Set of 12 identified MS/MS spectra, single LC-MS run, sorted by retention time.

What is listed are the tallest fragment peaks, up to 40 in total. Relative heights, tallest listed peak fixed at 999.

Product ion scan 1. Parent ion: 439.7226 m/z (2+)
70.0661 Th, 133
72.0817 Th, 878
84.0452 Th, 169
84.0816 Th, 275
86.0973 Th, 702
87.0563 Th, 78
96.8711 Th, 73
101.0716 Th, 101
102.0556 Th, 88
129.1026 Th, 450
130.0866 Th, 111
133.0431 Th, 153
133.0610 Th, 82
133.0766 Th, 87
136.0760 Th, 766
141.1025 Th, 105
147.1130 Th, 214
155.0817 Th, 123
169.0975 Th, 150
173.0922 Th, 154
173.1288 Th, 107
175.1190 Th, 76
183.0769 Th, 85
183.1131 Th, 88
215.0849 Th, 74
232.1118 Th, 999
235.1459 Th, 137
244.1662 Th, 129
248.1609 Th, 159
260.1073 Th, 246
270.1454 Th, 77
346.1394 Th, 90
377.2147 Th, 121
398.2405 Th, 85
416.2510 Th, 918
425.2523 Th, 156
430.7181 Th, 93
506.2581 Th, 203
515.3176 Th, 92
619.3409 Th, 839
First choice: C[Carbamidomethyl]VIETTR
Estimated confidence: firm
Interpreted peaks: y1 at 175.1190, y3 at 377.2147, y4 at 506.2581, y5 at 619.3409, b2 at 260.1073, a1 at 133.0431, a2 at 232.1118, p-H2O^2 at 430.7181, imm(V) at 72.0817, imm(E-H2O) at 84.0452, imm(L/I) at 86.0973, imm(E) at 102.0556

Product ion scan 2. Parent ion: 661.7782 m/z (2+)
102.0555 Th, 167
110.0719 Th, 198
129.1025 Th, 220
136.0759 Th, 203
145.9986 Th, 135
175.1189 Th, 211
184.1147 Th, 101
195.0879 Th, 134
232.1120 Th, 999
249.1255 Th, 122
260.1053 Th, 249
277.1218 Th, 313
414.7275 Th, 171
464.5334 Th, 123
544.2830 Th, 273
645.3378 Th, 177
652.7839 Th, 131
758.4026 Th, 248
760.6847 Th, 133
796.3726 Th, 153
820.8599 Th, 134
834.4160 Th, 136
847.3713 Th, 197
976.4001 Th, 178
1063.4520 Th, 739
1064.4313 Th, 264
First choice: C[Carbamidomethyl]VSEWDNEQR
Estimated confidence: good
Interpreted peaks: y1 at 175.1189, y6 at 847.3713, y7 at 976.4001, y8 at 1063.4520, b2 at 260.1053, a2 at 232.1120, imm(E) at 102.0555

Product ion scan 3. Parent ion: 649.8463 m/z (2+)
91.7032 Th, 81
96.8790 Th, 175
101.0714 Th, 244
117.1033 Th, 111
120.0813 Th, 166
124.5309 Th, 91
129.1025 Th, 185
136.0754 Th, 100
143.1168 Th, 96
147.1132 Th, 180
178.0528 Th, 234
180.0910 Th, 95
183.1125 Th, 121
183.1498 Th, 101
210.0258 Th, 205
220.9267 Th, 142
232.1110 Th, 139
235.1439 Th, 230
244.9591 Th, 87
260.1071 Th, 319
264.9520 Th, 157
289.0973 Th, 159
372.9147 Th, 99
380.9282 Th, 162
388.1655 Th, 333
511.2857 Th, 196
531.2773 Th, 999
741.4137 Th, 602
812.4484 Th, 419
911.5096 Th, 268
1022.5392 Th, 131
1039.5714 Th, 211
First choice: VC[Carbamidomethyl]QVAPIPGETK
Estimated confidence: firm
Interpreted peaks: y1 at 147.1132, y5 at 531.2773, y7 at 741.4137, y8 at 812.4484, y9 at 911.5096, y10 at 1039.5714, b2 at 260.1071, b3 at 388.1655, y1-H2O at 129.1025, y10-NH3 at 1022.5392, y10-H2O^2 at 511.2857, a2 at 232.1110, C[Carbamidomethyl]Q internal at 289.0973, imm(Q) at 101.0714

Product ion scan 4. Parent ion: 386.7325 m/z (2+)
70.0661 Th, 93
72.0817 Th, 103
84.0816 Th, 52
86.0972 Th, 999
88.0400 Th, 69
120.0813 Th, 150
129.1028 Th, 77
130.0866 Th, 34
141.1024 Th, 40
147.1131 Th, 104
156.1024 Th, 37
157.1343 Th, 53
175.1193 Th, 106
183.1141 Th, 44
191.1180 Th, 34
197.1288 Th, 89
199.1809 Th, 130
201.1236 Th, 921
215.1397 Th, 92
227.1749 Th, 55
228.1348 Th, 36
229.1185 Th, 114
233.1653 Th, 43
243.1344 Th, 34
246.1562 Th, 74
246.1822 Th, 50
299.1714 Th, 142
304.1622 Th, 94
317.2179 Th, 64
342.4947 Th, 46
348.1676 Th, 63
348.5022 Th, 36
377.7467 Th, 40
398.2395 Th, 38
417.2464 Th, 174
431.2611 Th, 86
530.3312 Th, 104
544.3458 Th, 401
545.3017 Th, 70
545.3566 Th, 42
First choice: DILNAVK
Estimated confidence: firm
Interpreted peaks: y1 at 147.1131, y2 at 246.1822, y3 at 317.2179, y4 at 431.2611, y5 at 544.3458, b2 at 229.1185, y1-H2O at 129.1028, y1-NH3 at 130.0866, a1 at 88.0400, a2 at 201.1236, IL-CO internal at 199.1809, IL internal at 227.1749, LN internal at 228.1348, LNA internal at 299.1714, LNAV internal at 398.2395, imm(V) at 72.0817, imm(K-NH3) at 84.0816, imm(L/I) at 86.0972

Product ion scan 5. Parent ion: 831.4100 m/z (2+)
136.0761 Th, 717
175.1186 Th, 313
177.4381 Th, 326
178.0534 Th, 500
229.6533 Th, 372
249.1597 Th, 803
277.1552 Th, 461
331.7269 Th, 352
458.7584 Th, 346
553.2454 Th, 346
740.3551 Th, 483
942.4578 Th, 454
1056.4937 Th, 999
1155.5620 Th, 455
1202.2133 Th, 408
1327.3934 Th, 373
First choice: LYETVNTTSSIYDR
Estimated confidence: good
Interpreted peaks: y1 at 175.1186, y6 at 740.3551, y8 at 942.4578, y9 at 1056.4937, y10 at 1155.5620, b2 at 277.1552, a2 at 249.1597, imm(Y) at 136.0761

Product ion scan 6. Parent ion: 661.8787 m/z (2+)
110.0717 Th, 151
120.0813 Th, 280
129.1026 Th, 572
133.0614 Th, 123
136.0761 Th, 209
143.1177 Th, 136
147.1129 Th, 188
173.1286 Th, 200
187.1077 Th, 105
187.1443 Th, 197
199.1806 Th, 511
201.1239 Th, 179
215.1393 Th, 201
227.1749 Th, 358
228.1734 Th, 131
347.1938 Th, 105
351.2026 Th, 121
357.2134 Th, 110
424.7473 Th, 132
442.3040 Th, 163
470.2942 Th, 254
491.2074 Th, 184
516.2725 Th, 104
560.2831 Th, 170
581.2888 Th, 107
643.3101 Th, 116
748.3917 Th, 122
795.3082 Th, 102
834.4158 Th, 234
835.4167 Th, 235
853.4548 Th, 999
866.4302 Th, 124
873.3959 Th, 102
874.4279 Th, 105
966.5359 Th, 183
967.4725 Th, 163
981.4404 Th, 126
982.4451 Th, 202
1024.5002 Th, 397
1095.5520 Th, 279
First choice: KVEIPLPNEAGR
Estimated confidence: good
Interpreted peaks: y6 at 643.3101, y8 at 853.4548, y9 at 966.5359, b2 at 228.1734, b3 at 357.2134, b4 at 470.2942, a4 at 442.3040
Likely also present: VSIGTDAVYAAEK, charge 2, m/z 662.35; its peaks: y1 at 147.1129, b2 at 187.1077, y3 at 347.1938, y5 at 581.2888, y8 at 866.4302, y9 at 967.4725, y10 at 1024.5002

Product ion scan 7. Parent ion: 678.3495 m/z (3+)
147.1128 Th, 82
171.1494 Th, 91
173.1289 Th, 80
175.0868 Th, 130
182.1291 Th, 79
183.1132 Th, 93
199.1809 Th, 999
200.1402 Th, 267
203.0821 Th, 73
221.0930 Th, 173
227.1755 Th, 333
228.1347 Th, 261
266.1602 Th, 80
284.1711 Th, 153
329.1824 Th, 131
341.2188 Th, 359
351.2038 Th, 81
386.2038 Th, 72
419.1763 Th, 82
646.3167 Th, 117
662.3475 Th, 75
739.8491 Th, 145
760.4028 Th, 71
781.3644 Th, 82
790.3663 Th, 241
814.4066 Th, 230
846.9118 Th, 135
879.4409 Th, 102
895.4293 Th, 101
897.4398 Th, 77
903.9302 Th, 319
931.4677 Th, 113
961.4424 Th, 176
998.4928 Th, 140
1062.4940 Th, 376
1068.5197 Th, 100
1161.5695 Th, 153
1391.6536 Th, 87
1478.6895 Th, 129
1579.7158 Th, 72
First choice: IINLTSTEVTM[Oxidation]SNDTIHK
Estimated confidence: firm
Interpreted peaks: y1 at 147.1128, y2 at 284.1711, y7 at 814.4066, y8 at 961.4424, y9 at 1062.4940, y10 at 1161.5695, y12 at 1391.6536, y13 at 1478.6895, y13^2 at 739.8491, y14 at 1579.7158, y14^2 at 790.3663, y15^2 at 846.9118, y16^2 at 903.9302, b2 at 227.1755, b3 at 341.2188, y2-H2O at 266.1602, y8-CH4SO at 897.4398, y9-CH4SO at 998.4928, y14-H2O^2 at 781.3644, y16-NH3^2 at 895.4293, a2 at 199.1809, IN-CO internal at 200.1402, IN internal at 228.1347, NLT internal at 329.1824, TSTE internal at 419.1763

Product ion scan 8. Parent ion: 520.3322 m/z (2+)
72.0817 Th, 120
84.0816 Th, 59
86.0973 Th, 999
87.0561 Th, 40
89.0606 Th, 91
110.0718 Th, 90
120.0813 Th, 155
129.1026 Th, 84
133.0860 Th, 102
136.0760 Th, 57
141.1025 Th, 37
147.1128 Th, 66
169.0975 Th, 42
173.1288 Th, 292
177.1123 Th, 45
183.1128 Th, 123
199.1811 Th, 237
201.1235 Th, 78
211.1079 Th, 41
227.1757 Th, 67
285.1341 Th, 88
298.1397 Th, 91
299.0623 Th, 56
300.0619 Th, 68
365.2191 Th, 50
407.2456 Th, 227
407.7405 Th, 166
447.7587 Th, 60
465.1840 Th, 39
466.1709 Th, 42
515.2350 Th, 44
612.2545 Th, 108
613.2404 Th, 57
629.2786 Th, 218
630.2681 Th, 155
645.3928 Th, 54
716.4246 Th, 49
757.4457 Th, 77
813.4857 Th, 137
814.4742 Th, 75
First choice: IIPATINGLK
Estimated confidence: good
Interpreted peaks: y1 at 147.1128, y6 at 645.3928, y7 at 716.4246, y8 at 813.4857, y8^2 at 407.2456, b2 at 227.1757, y1-H2O at 129.1026, a2 at 199.1811, imm(K-NH3) at 84.0816, imm(L/I) at 86.0973, imm(N) at 87.0561

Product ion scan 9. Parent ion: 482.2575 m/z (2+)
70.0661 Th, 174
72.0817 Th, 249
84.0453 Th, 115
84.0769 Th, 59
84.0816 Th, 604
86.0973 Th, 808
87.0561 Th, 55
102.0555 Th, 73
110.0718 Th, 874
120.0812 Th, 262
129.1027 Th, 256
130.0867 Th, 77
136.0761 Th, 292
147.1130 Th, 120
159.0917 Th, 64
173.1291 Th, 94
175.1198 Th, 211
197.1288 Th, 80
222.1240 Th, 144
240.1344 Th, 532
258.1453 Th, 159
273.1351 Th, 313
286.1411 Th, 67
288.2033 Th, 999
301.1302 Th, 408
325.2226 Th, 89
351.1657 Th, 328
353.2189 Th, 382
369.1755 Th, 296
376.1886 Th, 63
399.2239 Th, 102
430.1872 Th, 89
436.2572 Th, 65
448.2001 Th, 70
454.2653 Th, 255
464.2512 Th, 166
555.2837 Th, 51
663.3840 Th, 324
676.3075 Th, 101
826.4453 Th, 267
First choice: HYFIDIR
Estimated confidence: firm
Interpreted peaks: y1 at 175.1198, y2 at 288.2033, y5 at 663.3840, y6 at 826.4453, b2 at 301.1302, b3 at 448.2001, b5 at 676.3075, b3-H2O at 430.1872, a2 at 273.1351, FID internal at 376.1886, imm(L/I) at 86.0973, imm(H) at 110.0718, imm(F) at 120.0812, imm(Y) at 136.0761

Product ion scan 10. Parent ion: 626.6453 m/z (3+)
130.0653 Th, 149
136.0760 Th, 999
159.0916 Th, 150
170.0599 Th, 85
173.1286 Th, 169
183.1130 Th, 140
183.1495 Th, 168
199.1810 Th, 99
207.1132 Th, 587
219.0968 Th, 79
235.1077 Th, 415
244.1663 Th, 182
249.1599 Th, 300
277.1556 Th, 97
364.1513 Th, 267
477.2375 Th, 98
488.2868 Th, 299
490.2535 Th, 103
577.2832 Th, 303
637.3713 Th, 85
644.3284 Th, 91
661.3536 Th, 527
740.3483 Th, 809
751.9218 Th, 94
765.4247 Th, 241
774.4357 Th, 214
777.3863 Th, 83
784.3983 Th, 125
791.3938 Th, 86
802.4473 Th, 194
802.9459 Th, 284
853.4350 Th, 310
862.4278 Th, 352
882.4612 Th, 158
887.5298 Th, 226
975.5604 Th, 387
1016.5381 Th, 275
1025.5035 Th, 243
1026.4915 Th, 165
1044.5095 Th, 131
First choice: AKLDTDFAYLYSDLDK
Estimated confidence: good
Interpreted peaks: y4 at 490.2535, y5 at 577.2832, y6 at 740.3483, y7 at 853.4350, b6 at 644.3284, b7 at 791.3938, b8 at 862.4278, b9 at 1025.5035, b2-NH3 at 183.1130, TDF internal at 364.1513, imm(Y) at 136.0760

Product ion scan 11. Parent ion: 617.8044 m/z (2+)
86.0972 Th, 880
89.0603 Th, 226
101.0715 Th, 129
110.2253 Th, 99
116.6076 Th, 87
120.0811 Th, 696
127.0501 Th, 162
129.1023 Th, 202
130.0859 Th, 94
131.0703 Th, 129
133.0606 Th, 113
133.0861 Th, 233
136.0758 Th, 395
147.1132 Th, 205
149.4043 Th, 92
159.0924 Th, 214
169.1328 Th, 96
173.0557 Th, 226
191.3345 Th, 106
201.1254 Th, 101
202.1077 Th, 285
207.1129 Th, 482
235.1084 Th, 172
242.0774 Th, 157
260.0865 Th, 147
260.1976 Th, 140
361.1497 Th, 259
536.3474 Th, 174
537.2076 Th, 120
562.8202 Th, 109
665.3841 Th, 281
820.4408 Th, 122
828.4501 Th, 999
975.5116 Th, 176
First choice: GDSFYEYLLK
Estimated confidence: firm
Interpreted peaks: y1 at 147.1132, y2 at 260.1976, y4 at 536.3474, y5 at 665.3841, y6 at 828.4501, y7 at 975.5116, b2 at 173.0557, b3 at 260.0865, y1-H2O at 129.1023, y1-NH3 at 130.0859, b3-H2O at 242.0774, SF-CO internal at 207.1129, SF internal at 235.1084, imm(L/I) at 86.0972, imm(F) at 120.0811, imm(Y) at 136.0758

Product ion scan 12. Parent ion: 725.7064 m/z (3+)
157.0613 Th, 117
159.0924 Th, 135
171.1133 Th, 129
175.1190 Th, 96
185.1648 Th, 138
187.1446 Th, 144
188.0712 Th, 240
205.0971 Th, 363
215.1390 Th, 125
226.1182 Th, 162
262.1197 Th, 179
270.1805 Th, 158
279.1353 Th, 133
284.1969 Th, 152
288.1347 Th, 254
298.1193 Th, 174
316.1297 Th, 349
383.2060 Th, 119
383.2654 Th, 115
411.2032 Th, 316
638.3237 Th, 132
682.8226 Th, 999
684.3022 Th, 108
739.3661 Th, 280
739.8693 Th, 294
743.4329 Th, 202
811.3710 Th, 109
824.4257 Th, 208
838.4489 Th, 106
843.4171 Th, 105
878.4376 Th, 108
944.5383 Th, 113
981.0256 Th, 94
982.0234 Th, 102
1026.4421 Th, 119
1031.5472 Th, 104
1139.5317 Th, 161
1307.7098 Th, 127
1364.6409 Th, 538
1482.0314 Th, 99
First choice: EWLVAVLPQIC[Carbamidomethyl]NNPAGHEK
Estimated confidence: good
Interpreted peaks: y6 at 638.3237, y9 at 1026.4421, y10 at 1139.5317, y12 at 1364.6409, y12^2 at 682.8226, y13^2 at 739.3661, y15^2 at 824.4257, b2 at 316.1297, b2-H2O at 298.1193, b3-H2O at 411.2032, a2 at 288.1347, VA internal at 171.1133, PQ internal at 226.1182, VAV internal at 270.1805, LVA internal at 284.1969, LVAV internal at 383.2654, imm(W) at 159.0924, y13^2+i at 739.8693

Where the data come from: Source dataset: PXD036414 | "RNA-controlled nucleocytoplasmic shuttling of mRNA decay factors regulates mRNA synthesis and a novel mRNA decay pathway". Organism: Saccharomyces cerevisiae. FLAG-tagged Xrn1 interactome affinity purified from yeast, separated by SDS-PAGE, in-gel trypsin digestion, LC-MS/MS on Q Exactive. Recorded for this sample: treatment: anti-FLAG pull-down (bait Xrn1-FLAG); extract: SDS-PAGE in-gel tryptic digest. The proteins had been digested by trypsin. The mass spectrometer used was Q Exactive, with HCD as the fragmentation method.